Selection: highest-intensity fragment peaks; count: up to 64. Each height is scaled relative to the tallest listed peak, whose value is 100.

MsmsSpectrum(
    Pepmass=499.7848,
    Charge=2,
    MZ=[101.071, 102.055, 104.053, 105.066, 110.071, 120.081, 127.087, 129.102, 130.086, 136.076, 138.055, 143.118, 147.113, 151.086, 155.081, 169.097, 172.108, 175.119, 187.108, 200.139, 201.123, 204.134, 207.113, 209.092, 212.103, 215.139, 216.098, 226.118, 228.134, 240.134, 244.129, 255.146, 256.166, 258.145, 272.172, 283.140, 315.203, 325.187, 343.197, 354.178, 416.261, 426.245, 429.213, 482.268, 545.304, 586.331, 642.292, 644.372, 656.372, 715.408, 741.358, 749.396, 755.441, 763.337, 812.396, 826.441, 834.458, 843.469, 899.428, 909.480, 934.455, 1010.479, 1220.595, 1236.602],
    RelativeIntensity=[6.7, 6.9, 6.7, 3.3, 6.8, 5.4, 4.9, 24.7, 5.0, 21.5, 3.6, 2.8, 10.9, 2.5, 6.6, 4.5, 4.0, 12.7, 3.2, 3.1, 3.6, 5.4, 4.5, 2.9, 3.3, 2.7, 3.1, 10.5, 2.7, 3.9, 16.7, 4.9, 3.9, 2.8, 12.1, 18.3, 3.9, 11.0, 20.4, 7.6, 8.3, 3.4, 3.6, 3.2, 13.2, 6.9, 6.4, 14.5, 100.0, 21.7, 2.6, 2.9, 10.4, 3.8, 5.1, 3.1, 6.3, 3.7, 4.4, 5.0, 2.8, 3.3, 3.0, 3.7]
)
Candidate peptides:
- DKVPSLSPR (prob. 0.90)
Modifications: none
Calculated mass: 997.5556 Da
Precursor mass error: -0.6 ppm
Matched intensity: 39%
Precursor neutral mass: 997.555 Da
Residues the ladder does not order: D1-K2, P4-S7
Identified fragments: y1 = 175.12, b2-H2O = 226.12, y4-NH3++ = 228.13, b2 = 244.13, y2-NH3 = 255.15, y2 = 272.17, a3 = 315.20, b3-H2O = 325.19, b3 = 343.20, y6 = 656.37, y7 = 755.44

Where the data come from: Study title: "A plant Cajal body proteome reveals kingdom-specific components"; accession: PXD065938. Species sampled: Nicotiana benthamiana. The proteins had been digested by trypsin. Processing: isotope clusters collapsed and converted to charge 1; other peaks left as measured.